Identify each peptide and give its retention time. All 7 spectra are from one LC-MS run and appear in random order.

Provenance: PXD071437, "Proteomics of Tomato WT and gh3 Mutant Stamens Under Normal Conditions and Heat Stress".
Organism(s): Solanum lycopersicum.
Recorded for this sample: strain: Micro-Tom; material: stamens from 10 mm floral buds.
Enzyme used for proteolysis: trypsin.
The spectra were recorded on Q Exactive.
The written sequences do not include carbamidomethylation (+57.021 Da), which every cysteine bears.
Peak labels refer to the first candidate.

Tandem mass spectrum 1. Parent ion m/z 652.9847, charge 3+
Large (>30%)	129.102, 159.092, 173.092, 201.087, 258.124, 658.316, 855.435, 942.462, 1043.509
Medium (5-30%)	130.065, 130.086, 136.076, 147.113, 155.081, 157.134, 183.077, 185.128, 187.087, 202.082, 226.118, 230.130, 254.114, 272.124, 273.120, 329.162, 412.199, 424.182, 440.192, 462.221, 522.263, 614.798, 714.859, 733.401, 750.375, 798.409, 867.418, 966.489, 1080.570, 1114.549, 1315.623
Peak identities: 147.113 = y1 +K, 798.409 = y7, 855.435 = y8 +G, 942.462 = y9 +S, 1043.509 = y10 +T, 522.263 = y10++, 1114.549 = y11 +A, 614.798 = y12++ +N, 1315.623 = y13 +S, 658.316 = y13++, 714.859 = y14++ +I, 750.375 = y15++ +A, 201.087 = b2 +EA, 272.124 = b3 +A, 129.102 = y1-H2O, 130.086 = y1-NH3, 183.077 = b2-H2O, 254.114 = b3-H2O, 440.192 = b4-H2O, 173.092 = a2, 157.134 = internal AI-CO, 185.128 = internal AI, 202.082 = internal SN, 230.130 = internal AW-CO, 258.124 = internal AW, 273.120 = internal SNA, 329.162 = internal AAW, 159.092 = Imm-W
Rank 1: EAAWAISNATSGGSHEQIK (confident)
Elution time: 50.9 minutes

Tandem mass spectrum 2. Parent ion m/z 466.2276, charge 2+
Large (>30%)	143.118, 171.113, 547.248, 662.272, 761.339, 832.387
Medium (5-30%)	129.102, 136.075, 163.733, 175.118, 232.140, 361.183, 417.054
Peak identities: 175.118 = y1 +R, 232.140 = y2 +G, 361.183 = y3 +E, 547.248 = y5 +AD, 662.272 = y6 +D, 761.339 = y7 +V, 832.387 = y8 +A, 171.113 = b2 +VA, 143.118 = a2
Rank 1: VAVDADEGR (confident)
Elution time: 24.3 minutes

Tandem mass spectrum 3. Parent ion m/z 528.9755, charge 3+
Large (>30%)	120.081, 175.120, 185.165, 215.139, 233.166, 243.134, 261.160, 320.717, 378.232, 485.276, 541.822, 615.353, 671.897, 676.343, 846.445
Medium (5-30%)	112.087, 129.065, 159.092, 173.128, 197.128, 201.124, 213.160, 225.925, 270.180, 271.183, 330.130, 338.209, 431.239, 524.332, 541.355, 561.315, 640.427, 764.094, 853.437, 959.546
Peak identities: 175.120 = y1 +R, 541.355 = y4 +PIR, 271.183 = y4++, 640.427 = y5 +V, 320.717 = y5++, 378.232 = y6++ +D, 485.276 = y8++ +VD, 541.822 = y9++ +L, 615.353 = y10++ +F, 671.897 = y11++ +I, 243.134 = b2 +EI, 524.332 = y4-NH3, 338.209 = b3-H2O, 215.139 = a2, 185.165 = internal LV-CO, 197.128 = internal VP, 213.160 = internal LV, 233.166 = internal IF-CO, 261.160 = internal IF, 330.130 = internal VDD, 112.087 = Imm-R-NH3, 120.081 = Imm-F
Rank 1: EIIFLVDDVPIRR (confident)
Elution time: 85.0 minutes

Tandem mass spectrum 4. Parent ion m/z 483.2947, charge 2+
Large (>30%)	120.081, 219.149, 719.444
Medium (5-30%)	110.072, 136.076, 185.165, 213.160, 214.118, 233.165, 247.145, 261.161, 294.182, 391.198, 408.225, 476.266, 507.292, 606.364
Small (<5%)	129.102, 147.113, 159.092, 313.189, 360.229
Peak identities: 147.113 = y1 +K, 294.182 = y2 +F, 408.225 = y3 +N, 507.292 = y4 +V, 606.364 = y5 +V, 719.444 = y6 +L, 247.145 = b2 +VF, 360.229 = b3 +L, 129.102 = y1-H2O, 391.198 = y3-NH3, 219.149 = a2, 185.165 = internal LV-CO, 213.160 = internal LV, 214.118 = internal VN, 233.165 = internal FL-CO, 261.161 = internal FL, 313.189 = internal VVN, 120.081 = Imm-F
Rank 1: VFLVVNFK (confident)
Elution time: 81.3 minutes

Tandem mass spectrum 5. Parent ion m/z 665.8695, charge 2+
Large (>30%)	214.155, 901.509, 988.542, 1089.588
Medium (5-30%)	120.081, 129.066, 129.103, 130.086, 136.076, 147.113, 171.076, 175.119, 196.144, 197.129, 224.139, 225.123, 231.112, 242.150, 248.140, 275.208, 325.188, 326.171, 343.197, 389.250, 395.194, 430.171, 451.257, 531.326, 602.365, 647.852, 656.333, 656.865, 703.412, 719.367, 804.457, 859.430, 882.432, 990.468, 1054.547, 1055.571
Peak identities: 175.119 = y1 +R, 389.250 = y3 +TL, 531.326 = y5 +AA, 602.365 = y6 +A, 703.412 = y7 +T, 804.457 = y8 +T, 901.509 = y9 +P, 451.257 = y9++, 988.542 = y10 +S, 1089.588 = y11 +T, 242.150 = b2 +QI, 343.197 = b3 +T, 224.139 = b2-H2O, 225.123 = b2-NH3, 325.188 = b3-H2O, 326.171 = b3-NH3, 214.155 = a2, 656.865 = p-H2O++
Rank 1: QITSPTTAAATLR (confident)
Elution time: 49.7 minutes

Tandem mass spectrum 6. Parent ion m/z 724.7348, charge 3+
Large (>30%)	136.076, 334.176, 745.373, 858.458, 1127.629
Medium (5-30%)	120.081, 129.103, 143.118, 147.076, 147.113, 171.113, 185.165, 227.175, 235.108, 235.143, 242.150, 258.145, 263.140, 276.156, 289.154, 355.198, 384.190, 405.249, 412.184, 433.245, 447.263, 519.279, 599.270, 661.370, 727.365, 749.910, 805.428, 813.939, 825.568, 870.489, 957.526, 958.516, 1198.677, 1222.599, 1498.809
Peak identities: 147.113 = y1 +K, 276.156 = y2 +E, 519.279 = y4 +KD, 745.373 = y6 +PE, 858.458 = y7 +L, 957.526 = y8 +V, 1127.629 = y10 +GI, 1198.677 = y11 +A, 1498.809 = y15, 749.910 = y15++, 813.939 = y16++ +Q, 870.489 = y17++ +L, 171.113 = b2 +VA, 334.176 = b3 +Y, 433.245 = b4 +V, 129.103 = y1-H2O, 258.145 = y2-H2O, 727.365 = y6-H2O, 805.428 = y16-NH3++, 143.118 = a2, 405.249 = a4, 235.108 = internal AY, 235.143 = internal YV-CO, 242.150 = internal LQ, 263.140 = internal YV, 355.198 = internal PEK, 447.263 = internal AYVL, 599.270 = internal PEKDE, 136.076 = Imm-Y
Rank 1: VAYVLQGSGVAGIVLPEKDEK (confident)
Elution time: 75.6 minutes

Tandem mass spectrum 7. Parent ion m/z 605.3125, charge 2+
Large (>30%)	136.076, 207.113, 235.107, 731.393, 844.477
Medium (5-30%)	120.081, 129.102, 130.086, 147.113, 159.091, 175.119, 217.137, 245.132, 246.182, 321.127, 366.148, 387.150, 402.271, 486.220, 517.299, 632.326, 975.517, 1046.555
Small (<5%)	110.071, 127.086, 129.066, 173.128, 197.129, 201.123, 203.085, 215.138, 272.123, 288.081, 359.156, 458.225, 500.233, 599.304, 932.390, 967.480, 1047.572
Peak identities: 147.113 = y1 +K, 246.182 = y2 +V, 402.271 = y4 +GV, 517.299 = y5 +D, 632.326 = y6 +D, 731.393 = y7 +V, 844.477 = y8 +L, 975.517 = y9 +M, 1046.555 = y10 +A, 235.107 = b2 +YA, 366.148 = b3 +M, 129.102 = y1-H2O, 130.086 = y1-NH3, 207.113 = a2, 203.085 = internal AM, 217.137 = internal ML-CO, 245.132 = internal ML, 272.123 = internal DGV, 288.081 = internal DDG, 387.150 = internal VDDG, 136.076 = Imm-Y
Rank 1: YAMLVDDGVVK (confident)
Elution time: 62.2 minutes